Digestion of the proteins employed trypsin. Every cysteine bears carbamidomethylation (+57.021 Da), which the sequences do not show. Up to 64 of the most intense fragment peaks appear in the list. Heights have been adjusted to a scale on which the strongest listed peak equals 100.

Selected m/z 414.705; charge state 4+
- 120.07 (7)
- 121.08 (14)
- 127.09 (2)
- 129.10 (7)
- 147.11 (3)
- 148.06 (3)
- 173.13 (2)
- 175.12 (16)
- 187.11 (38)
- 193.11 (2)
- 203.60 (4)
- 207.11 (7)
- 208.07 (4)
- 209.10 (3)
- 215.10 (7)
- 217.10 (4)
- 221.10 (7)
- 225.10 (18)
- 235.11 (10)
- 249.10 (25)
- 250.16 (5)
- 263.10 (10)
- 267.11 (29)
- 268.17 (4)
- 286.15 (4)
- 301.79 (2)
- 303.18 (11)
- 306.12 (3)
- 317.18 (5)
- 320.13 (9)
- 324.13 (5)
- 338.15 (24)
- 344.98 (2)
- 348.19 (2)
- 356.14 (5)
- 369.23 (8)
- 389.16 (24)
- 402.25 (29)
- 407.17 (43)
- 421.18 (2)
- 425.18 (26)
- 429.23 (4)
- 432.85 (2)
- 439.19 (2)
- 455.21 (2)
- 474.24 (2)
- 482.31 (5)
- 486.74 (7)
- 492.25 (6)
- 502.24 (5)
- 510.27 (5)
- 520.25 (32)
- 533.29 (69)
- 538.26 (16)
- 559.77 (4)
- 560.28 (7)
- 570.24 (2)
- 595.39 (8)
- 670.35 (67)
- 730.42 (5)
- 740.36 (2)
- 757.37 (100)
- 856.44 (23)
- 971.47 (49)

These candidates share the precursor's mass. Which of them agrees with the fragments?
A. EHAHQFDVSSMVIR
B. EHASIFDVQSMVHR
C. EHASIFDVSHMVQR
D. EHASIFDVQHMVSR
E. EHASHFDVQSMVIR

C, namely EHASIFDVSHMVQR.

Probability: 0.99
Peak labels: 757.37 y6, 533.29 y4, 670.35 y5, 971.47 y8, 407.17 b4-H2O, 187.11 int(VS), 520.25 b5-H2O, 267.11 b2, 402.25 y3, 425.18 b4, 249.10 b2-H2O, 338.15 b3, 856.44 y7, 225.10 int(SH), 175.12 y1, 538.26 b5, 303.18 y2, 263.10 int(FD), 320.13 b3-H2O, 215.10 int(DV), 510.27 a5, 356.14 int(SHM), 559.77 y9^2, 286.15 y7^3, 209.10 int(HA), 439.19 int(DVSH), 455.21 int(VSHM)
Probable co-eluting peptide: SFLLPPR, 2+, precursor 415.25. Ions: 235.11 b2, 348.19 b3, 369.23 y3, 482.31 y4, 595.39 y5